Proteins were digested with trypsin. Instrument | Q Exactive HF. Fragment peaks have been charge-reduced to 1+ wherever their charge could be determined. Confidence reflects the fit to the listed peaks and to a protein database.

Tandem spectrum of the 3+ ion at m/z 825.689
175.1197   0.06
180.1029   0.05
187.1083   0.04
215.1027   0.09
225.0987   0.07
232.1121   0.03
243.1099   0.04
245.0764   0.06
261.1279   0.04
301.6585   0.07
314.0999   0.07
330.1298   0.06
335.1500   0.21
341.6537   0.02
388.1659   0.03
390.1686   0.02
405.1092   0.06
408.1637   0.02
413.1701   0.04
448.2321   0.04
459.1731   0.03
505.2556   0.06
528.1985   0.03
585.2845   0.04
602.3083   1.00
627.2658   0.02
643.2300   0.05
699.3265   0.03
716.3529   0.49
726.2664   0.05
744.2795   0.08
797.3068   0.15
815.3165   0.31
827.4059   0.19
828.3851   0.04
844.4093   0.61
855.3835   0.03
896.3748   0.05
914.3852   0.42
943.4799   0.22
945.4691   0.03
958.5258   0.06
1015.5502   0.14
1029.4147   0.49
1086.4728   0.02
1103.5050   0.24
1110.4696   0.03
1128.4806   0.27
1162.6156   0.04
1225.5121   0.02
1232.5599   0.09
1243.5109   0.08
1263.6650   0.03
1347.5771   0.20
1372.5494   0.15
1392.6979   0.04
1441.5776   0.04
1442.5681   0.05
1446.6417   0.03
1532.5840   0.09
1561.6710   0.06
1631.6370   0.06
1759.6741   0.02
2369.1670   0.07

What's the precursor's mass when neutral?
It comes to 2474.045 Da, via (m/z − 1.00728) × 3.

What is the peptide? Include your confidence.
SHSTDDTAVDVDEC[Carbamidomethyl]VQNPGIC[Carbamidomethyl]R (very high, 99%)

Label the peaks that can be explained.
{"y1 +R": 175.1197, "y2 +C[Carbamidomethyl]": 335.1500, "y3 +I": 448.2321, "y4 +G": 505.2556, "y5 +P": 602.3083, "y5^2+": 301.6585, "y6 +N": 716.3529, "y7 +Q": 844.4093, "y8 +V": 943.4799, "y9 +C[Carbamidomethyl]": 1103.5050, "y10 +E": 1232.5599, "y11 +D": 1347.5771, "y12 +V": 1446.6417, "y13 +D": 1561.6710, "b2 +SH": 225.0987, "b5 +STD": 528.1985, "b6 +D": 643.2300, "b7 +T": 744.2795, "b8 +A": 815.3165, "b8^2+": 408.1637, "b9 +V": 914.3852, "b10 +D": 1029.4147, "b11 +V": 1128.4806, "b12 +D": 1243.5109, "b13 +E": 1372.5494, "b14 +C[Carbamidomethyl]": 1532.5840, "b15 +V": 1631.6370, "y5-17": 585.2845, "y6-17": 699.3265, "y9-17": 1086.4728, "b7-18": 726.2664, "b8-18": 797.3068, "b9-18": 896.3748, "b11-18": 1110.4696, "b12-18": 1225.5121, "int(VD-28)": 187.1083, "int(VD)": 215.1027, "int(QN)": 243.1099, "int(DE)": 245.0764, "int(DVD)": 330.1298, "int(C[Carbamidomethyl]VQ)": 388.1659, "int(DEC[Carbamidomethyl])": 405.1092, "int(DVDE)": 459.1731}

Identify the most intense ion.
mz=602.3083; ion=y5; description=the last 5 residues (PGICR), charge 1+

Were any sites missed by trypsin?
No, none.

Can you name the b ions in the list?
b2, b5, b6, b7, b8, b9, b10, b11, b12, b13, b14 and b15.

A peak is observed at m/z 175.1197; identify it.
The signal at m/z 175.1197 is annotated y1: the last residue (R), charge 1+.